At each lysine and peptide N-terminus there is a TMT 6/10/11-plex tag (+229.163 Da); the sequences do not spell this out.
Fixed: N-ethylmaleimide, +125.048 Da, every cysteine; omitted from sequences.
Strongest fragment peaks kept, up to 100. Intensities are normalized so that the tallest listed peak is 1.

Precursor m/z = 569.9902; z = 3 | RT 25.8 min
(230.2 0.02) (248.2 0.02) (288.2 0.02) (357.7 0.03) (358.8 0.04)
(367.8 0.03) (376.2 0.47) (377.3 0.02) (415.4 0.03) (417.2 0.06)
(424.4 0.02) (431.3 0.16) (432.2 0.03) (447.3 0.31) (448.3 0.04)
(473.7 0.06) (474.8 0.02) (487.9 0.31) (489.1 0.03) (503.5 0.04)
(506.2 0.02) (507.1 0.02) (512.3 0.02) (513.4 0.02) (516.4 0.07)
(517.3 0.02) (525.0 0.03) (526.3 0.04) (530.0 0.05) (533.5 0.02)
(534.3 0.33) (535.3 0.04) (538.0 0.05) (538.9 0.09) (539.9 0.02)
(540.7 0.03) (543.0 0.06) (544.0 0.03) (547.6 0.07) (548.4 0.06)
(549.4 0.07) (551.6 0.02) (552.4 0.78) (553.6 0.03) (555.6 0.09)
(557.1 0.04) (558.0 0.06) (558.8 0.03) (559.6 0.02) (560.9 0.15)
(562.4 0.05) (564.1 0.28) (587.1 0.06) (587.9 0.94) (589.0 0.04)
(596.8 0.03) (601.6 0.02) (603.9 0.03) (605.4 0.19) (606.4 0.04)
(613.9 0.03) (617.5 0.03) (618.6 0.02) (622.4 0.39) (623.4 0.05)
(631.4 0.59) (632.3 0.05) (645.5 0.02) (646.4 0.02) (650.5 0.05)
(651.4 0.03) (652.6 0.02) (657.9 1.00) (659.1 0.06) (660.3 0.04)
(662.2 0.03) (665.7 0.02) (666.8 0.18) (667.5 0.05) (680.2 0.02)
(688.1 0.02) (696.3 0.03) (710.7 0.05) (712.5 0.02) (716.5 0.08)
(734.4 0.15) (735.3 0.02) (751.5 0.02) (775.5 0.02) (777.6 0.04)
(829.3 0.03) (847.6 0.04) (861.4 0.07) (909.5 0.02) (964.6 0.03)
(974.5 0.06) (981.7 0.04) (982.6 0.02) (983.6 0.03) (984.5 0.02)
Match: HSM(ox)LFIEASAK
Probability correct: 99%
Formula: C71[13C]8H128N16[15N]2O21S | Precursor mass error: +3.3 ppm | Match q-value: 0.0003 | Protein: Ras-related protein Rab-18 (Rab18, P35293) | Protein's organism: Mus musculus | Observed mass: 1706.949 Da | Order not fixed by the main ion series: H1-F5
Identified fragments: y1 = 376.2, y1 isotope = 377.3, b5 2+ = 431.3, y2 = 447.3, y2 isotope = 448.3, b6 2+ = 487.9, y3 = 534.3, y3 isotope = 535.3, b7 2+ = 552.4, p-H2O 3+ = 564.1, b8 2+ = 587.9, y4 = 605.4, y4 isotope = 606.4, b9-H2O 2+ = 622.4, b9 2+ = 631.4, b10-H2O 2+ = 657.9, b10 2+ = 666.8, b4-H2O = 696.3, y5 = 734.4, y5 isotope = 735.3, y6 = 847.6, b5 = 861.4, b6 = 974.5

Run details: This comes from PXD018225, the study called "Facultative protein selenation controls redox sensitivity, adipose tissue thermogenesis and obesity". Material from Mus musculus was analysed. Digested with trypsin. Acquisition details: instrument LTQ Orbitrap Velos, fragmentation CID. Fragment masses are of low resolution, good to about 0.5 m/z.